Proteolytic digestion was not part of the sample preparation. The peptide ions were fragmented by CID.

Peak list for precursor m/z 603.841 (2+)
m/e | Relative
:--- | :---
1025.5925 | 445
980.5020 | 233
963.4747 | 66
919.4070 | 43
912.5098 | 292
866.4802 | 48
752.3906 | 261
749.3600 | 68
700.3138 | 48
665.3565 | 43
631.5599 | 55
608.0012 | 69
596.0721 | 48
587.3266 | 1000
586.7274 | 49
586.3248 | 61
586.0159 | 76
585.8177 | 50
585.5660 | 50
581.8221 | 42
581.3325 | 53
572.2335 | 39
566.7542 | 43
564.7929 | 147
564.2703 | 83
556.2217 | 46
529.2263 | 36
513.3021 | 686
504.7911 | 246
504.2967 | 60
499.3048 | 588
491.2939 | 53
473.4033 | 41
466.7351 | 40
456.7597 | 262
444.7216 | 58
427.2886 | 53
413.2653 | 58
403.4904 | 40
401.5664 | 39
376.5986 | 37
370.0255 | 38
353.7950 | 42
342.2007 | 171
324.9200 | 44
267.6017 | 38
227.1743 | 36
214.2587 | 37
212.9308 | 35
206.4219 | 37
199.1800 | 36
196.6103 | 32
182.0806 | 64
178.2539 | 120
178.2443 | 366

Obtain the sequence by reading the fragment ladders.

In neutral form, the 2+ precursor at m/z 603.841 has a mass of 1205.667 Da.

y series, C-terminal residue first, counted from water plus a proton (19.018):
y1 182.0806: +163.0628 = Y
y? 665.3565: +483.2759 = a stretch that the mass alone does not identify
y? 752.3906: +87.0341 = S
y? 980.5020: +228.1114 = a gap consistent with D + L/I, or E + V, or M + P
From the last y ion to the intact peptide (MH+): 226.17 = tentatively L/I + L/I

b ladder from the N-terminus, baseline proton = 1.007:
b2 227.1743: +226.1670 = tentatively L/I + L/I
b3 342.2007: +115.0264 = D
b? 912.5098: +570.3091 = a stretch that the mass alone does not identify
b? 1025.5925: +113.0827 = L/I
MH+ less water exceeds the last b ion by 163.07, corresponding to Y

Given the precursor mass, the b ion at 342.2007 and the y ion at 752.3906 break bonds that are 113.09 apart: L/I
Given the precursor mass, the b ion at 912.5098 and the y ion at 665.3565 break bonds that are 370.18 apart: a stretch that the mass alone does not identify

Putting the steps together: [226.1670 Da]DLS[370.18 Da]LY. This is not a full sequence. I and L are not distinguished.

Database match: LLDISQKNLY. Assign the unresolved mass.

Gap 226.1670 -> LL (226.168)
Gap 370.18 -> QKN (370.196)
Calculated mass 1205.666 Da; observed 1205.667 Da.

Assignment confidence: very strong, 99%
Assigned peaks:
182.0806: y1
665.3565: y5
752.3906: y6
980.5020: y8
227.1743: b2
342.2007: b3
912.5098: b8
456.7597: b8++
1025.5925: b9
513.3021: b9++
963.4747: y8-NH3
504.2967: b9-H2O++
504.7911: b9-NH3++
199.1800: a2